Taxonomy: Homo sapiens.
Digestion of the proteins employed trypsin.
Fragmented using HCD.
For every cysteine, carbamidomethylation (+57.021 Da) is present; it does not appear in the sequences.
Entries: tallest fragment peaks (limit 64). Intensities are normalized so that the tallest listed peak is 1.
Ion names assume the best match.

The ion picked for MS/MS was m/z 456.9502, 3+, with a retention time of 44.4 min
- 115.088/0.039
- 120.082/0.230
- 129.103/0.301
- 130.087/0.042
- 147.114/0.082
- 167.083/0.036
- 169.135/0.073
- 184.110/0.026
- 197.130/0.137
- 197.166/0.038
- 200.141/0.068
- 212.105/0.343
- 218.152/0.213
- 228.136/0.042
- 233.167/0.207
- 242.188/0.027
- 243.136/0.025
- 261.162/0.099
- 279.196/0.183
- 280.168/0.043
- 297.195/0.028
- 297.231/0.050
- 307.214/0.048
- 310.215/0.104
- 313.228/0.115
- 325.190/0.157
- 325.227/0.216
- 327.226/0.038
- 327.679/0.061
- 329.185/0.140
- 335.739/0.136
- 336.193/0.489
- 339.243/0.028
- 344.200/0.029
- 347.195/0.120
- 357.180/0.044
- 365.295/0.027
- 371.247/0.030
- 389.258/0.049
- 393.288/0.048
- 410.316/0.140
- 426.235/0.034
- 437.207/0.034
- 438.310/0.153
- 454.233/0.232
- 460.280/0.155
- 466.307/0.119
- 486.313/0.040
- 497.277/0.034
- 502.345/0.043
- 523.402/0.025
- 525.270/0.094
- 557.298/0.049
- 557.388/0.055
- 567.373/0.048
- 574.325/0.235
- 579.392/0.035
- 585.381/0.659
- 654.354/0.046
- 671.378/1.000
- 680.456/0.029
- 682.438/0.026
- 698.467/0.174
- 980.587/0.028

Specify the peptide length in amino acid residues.
Length: 12 residues.

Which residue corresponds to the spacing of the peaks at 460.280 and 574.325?
Taking the difference yields 114.045, in agreement with asparagine (N), residue mass 114.043.

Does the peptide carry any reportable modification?
Modified: yes (deamidation on Q10).

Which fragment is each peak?
| m/z | ion |
|---|---|
| 147.114 | y(1)+ |
| 218.152 | y(2)+ |
| 347.195 | y(3)+ |
| 460.280 | y(4)+ |
| 574.325 | y(5)+ |
| 671.378 | y(6)+ |
| 336.193 | y(6)++ |
| 980.587 | y(9)+ |
| 261.162 | b(2)+ |
| 389.258 | b(3)+ |
| 486.313 | b(4)+ |
| 585.381 | b(5)+ |
| 698.467 | b(6)+ |
| 129.103 | y(1)-H2O+ |
| 130.087 | y(1)-NH3+ |
| 200.141 | y(2)-H2O+ |
| 329.185 | y(3)-H2O+ |
| 557.298 | y(5)-NH3+ |
| 654.354 | y(6)-NH3+ |
| 327.679 | y(6)-NH3++ |
| 371.247 | b(3)-H2O+ |
| 567.373 | b(5)-H2O+ |
| 680.456 | b(6)-H2O+ |
| 233.167 | a(2)+ |
| 557.388 | a(5)+ |
| 169.135 | int(PV-CO) |
| 184.110 | int(PN-CO) |
| 197.130 | int(PV) |
| 212.105 | int(PN) |
| 228.136 | int(NI) |
| 242.188 | int(LK) |
| 243.136 | int(IQ[+0.9840]) |
| 310.215 | int(PVI) |
| 325.190 | int(IPN) |
| 325.227 | int(KPV) |
| 339.243 | int(LKP) |
| 357.180 | int(NIQ[+0.9840]) |
| 438.310 | int(LKPV) |
| 454.233 | int(PNIQ[+0.9840]) |
| 525.270 | int(PNIQ[+0.9840]A) |
| 120.082 | immonium F |

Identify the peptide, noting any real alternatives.
FLKPVIPNIQ[+0.9840]AK (confidence 0.99)

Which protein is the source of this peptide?
Protocadherin beta-11 (PCDHB11, Q9Y5F2), residues 766 to 777.

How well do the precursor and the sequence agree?
Taking 456.9465 as the calculated m/z, the error equals +8.1 ppm.